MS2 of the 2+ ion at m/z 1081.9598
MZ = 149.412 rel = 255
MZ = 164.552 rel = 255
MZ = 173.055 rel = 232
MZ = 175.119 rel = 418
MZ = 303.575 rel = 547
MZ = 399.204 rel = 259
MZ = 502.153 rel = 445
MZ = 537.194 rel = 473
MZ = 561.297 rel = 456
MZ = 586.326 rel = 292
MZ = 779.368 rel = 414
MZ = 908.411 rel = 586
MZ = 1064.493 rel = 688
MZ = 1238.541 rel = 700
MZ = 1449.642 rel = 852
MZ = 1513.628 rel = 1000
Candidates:
  NGSYDIGM[+15.9949]AC[+71.0371]GVESMSLADR	good, 90%
Precursor error: -1.3 ppm
Backbone bonds with an ion: 8 of 19
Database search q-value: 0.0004
Protein's organism: Bos taurus
Observed mass: 2161.905 Da
Order taken from the database: N1-D5, G7-A9, G11-V12, S14-M15, S16-D19
Fragment ions: 175.119: y1, 537.194: b5, 561.297: y5, 779.368: y7, 908.411: y8, 1064.493: y10, 1238.541: y11, 1449.642: y14-CH4SO, 1513.628: y14

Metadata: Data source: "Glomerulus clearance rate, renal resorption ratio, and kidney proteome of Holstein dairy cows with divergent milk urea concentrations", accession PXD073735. Sampled organism(s): Bos taurus. Recorded for this sample: strain: German Holstein; material: kidney cortex and medulla; medium: total mixed ration, 15% crude protein. The digest was prepared with trypsin. Measured on Q Exactive HF.